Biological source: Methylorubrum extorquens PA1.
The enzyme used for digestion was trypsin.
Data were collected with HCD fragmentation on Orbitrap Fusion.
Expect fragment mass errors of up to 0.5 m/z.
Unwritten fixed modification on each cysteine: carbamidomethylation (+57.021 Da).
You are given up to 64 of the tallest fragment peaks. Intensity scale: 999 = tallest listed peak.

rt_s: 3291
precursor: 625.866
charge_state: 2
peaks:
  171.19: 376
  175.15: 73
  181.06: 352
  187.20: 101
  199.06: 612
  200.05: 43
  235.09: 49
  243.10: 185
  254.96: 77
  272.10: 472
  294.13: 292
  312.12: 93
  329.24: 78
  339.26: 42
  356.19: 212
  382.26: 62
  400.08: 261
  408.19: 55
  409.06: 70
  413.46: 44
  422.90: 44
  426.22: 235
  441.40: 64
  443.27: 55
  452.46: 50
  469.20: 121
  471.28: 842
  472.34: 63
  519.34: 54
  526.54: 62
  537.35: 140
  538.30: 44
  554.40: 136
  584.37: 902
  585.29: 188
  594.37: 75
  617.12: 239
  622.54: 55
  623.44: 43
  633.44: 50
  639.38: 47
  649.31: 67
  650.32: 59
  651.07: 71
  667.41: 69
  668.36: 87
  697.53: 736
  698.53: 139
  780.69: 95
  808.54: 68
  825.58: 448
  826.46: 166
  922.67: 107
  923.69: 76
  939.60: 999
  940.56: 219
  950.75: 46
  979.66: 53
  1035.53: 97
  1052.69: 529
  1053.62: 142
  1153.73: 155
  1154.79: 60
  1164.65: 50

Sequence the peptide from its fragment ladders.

Precursor at m/z 625.866 and 2+, hence neutral mass 1249.717 Da.

With water plus a proton (19.018) as the starting point, the y ladder from the C-terminus reads:
y1 175.15: +156.13 = R
y2 272.10: +96.95 = P
y3 400.08: +127.98 = K/Q
y4 471.28: +71.20 = A
y5 584.37: +113.09 = L/I
y6 697.53: +113.16 = L/I
y7 825.58: +128.05 = K/Q
y8 939.60: +114.02 = N
y9 1052.69: +113.09 = L/I
y10 1153.73: +101.04 = T
End of the y ladder to MH+: 96.99 = P

b series read N-terminus first; origin at a proton (1.007):
b2 199.06: +198.05 = a gap (could be P + T, or V + V, in either order)
b3 312.12: +113.06 = L/I
b4 426.22: +114.10 = N
b5 554.40: +128.18 = K/Q
b6 667.41: +113.01 = L/I
b7 780.69: +113.28 = L/I
b9 979.66: +198.97 = a gap (could be A + K/Q, in either order)
Interval from the last b ion to the full peptide (MH+ less H2O): 253.05 = a gap (could be P + R, in either order)

The matching peptide is PTINQLIAQPR; 1249.714 Da is its calculated mass. The ladders do not distinguish L from I or K from Q.

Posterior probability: 0.99
Ion assignments: a2 171.19; y1 175.15; b2-H2O 181.06; b2 199.06; y2 272.10; b3-H2O 294.13; b3 312.12; y3-H2O 382.26; y3 400.08; b4-H2O 408.19; y7^2+ 413.46; b4 426.22; y4 471.28; y4 M+1 472.34; b5-NH3 537.35; b5-NH3 M+1 538.30; b5 554.40; y5 584.37; y5 M+1 585.29; precursor-H2O^2+ 617.12; a6 639.38; b6-H2O 649.31; b6 667.41; y6 697.53; y6 M+1 698.53; b7 780.69; y7-NH3 808.54; y7 825.58; y7 M+1 826.46; y8-NH3 922.67; y8-NH3 M+1 923.69; y8 939.60; y8 M+1 940.56; b9 979.66; y9-NH3 1035.53; y9 1052.69; y9 M+1 1053.62; y10 1153.73; y10 M+1 1154.79